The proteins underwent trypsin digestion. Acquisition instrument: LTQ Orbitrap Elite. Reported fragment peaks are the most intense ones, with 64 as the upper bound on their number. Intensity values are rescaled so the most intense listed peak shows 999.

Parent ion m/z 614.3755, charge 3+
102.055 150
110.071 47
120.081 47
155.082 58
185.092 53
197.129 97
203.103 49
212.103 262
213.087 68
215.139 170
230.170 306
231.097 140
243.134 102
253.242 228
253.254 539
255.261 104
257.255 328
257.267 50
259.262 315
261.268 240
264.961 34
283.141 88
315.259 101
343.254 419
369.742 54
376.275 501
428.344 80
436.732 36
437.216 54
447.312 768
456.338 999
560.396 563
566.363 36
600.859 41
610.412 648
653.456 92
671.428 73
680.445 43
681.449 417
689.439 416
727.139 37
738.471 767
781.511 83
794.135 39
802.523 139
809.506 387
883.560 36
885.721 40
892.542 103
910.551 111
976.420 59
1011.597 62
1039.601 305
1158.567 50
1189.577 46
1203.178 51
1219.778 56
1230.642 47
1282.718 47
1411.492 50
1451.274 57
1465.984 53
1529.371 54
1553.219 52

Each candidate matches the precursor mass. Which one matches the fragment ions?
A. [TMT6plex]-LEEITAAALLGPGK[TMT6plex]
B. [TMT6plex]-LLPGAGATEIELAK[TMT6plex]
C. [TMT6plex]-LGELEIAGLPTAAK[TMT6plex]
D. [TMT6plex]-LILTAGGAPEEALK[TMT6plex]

Best fit: B
Matched fragment ions of the b and y series: 2 for A, 13 for B, 3 for C and 5 for D.

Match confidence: 99%
Labelled peaks: [(456.34, "b2"), (447.31, "y2"), (738.47, "b6"), (610.41, "b4"), (560.40, "y3"), (376.28, "y1"), (343.25, "b1"), (681.45, "b5"), (689.44, "y4"), (809.51, "b7"), (230.17, "intact tag"), (1039.60, "b9"), (215.14, "int. EI-28"), (102.06, "E immonium"), (231.10, "int. TE"), (802.52, "y5"), (910.55, "b8"), (892.54, "b8-18"), (243.13, "int. EI"), (315.26, "a1"), (653.46, "a5"), (283.14, "int. PGAG"), (781.51, "a7"), (428.34, "a2"), (671.43, "y4-18"), (213.09, "int. TE-18"), (1011.60, "a9"), (155.08, "int. PG"), (203.10, "int. TE-28")]